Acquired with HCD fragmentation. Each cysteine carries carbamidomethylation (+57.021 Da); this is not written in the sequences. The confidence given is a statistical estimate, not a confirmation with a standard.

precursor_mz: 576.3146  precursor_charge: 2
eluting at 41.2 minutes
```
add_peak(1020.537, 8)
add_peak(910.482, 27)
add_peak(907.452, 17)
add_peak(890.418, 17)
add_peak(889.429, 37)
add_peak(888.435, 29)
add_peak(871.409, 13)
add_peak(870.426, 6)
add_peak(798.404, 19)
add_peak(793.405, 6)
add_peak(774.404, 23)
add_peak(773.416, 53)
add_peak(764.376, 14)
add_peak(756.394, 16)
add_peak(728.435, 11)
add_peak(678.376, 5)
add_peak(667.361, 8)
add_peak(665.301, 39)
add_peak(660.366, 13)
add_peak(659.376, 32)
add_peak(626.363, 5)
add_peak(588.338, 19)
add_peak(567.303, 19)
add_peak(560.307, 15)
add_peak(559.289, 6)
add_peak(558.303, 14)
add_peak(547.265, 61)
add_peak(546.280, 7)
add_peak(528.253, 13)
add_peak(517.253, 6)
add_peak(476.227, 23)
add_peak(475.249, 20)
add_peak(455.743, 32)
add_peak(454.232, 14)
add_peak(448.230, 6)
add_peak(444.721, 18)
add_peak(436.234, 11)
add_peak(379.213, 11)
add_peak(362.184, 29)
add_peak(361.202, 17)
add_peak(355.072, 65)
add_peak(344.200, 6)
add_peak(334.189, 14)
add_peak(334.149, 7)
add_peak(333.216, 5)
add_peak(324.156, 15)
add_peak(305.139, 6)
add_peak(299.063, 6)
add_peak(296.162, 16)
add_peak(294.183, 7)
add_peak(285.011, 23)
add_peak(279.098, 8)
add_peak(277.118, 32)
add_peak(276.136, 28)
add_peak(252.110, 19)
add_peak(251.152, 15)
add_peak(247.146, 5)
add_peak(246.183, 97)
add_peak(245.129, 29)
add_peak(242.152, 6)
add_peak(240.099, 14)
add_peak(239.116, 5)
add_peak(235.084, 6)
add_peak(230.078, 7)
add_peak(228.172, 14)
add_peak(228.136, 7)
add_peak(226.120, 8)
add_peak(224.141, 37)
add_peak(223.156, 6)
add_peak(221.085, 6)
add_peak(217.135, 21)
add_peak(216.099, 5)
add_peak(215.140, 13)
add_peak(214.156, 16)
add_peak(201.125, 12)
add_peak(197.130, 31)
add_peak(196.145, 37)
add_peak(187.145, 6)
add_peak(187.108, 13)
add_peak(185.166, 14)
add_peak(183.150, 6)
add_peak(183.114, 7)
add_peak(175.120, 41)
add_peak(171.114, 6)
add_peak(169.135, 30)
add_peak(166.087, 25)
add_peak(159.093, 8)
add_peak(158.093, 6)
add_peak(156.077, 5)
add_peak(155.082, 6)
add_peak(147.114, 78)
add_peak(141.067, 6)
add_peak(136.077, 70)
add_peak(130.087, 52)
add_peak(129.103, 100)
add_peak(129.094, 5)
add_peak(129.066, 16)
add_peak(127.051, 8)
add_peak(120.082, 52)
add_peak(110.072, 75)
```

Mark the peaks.
* 110.072 = imm. H
* 129.103 = y1-H2O
* 130.087 = y1-NH3
* 147.114 = y1
* 214.156 = a2
* 223.156 = internal LH-CO
* 224.141 = b2-H2O
* 228.136 = internal LN
* 228.172 = y2-H2O
* 230.078 = internal ND
* 242.152 = b2
* 246.183 = y2
* 251.152 = internal LH
* 252.110 = internal HN
* 361.202 = b3-H2O
* 362.184 = b3-NH3
* 379.213 = b3
* 436.234 = internal LHNA
* 444.721 = b8-H2O 2+
* 455.743 = y8 2+
* 475.249 = y4
* 476.227 = b4-NH3
* 546.280 = b5-H2O
* 547.265 = b5-NH3
* 588.338 = y5
* 659.376 = y6
* 756.394 = y7-NH3
* 773.416 = y7
* 888.435 = b8-H2O
* 889.429 = b8-NH3
* 910.482 = y8

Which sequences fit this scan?
QLHNALNDVK
Probability correct: 0.99
Lower-ranked matches: none

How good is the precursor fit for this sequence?
That is an error of +4.5 ppm, since the calculated m/z is 576.3120.

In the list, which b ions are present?
b2 and b3.

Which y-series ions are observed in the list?
y1, y2, y4, y5, y6, y7 and y8.